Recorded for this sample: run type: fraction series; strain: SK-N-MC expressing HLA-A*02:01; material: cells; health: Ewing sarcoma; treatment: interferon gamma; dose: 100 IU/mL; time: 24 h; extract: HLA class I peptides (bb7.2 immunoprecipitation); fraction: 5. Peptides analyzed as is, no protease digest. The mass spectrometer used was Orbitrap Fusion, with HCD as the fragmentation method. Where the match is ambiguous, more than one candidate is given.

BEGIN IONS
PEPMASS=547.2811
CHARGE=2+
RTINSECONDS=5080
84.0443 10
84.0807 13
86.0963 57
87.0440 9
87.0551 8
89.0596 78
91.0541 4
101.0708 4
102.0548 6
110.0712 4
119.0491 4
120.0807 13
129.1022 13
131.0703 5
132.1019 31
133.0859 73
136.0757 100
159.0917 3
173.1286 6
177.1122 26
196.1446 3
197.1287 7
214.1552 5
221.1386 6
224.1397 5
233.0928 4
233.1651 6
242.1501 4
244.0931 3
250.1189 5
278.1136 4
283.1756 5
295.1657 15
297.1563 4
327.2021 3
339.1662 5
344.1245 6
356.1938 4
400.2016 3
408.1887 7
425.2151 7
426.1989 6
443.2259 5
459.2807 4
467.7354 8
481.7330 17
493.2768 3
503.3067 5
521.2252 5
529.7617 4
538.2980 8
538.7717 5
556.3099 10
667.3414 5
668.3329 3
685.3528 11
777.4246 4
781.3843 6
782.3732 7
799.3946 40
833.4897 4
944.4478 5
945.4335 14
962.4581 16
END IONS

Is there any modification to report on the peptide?
No, there is none to report.

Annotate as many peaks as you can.
y1 +L (132.1019), y2 +Y (295.1657), b2 +QL (242.1501), b3 +N (356.1938), b4 +S (443.2259), b5 +I (556.3099), b6 +E (685.3528), b7 +N (799.3946), b8 +Y (962.4581), y4-NH3 (521.2252), b2-H2O (224.1397), b3-NH3 (339.1662), b4-H2O (425.2151), b4-NH3 (426.1989), b5-H2O (538.2980), b6-H2O (667.3414), b7-H2O (781.3843), b7-NH3 (782.3732), b8-H2O (944.4478), b8-NH3 (945.4335), a1 (101.0708), a2 (214.1552), p-NH3²⁺ (538.7717), internal EN (244.0931), internal NY-CO (250.1189), internal NY (278.1136), Imm-E-H2O (84.0443), Imm-L/I (86.0963), Imm-N (87.0551), Imm-E (102.0548), Imm-Y (136.0757)

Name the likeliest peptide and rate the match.
QLNSIENYL - very strong

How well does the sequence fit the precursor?
Expected m/z 547.2798; deviation +2.3 ppm.

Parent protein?
Atos homolog protein A (ATOSA, Q32MH5), residues 719 to 727.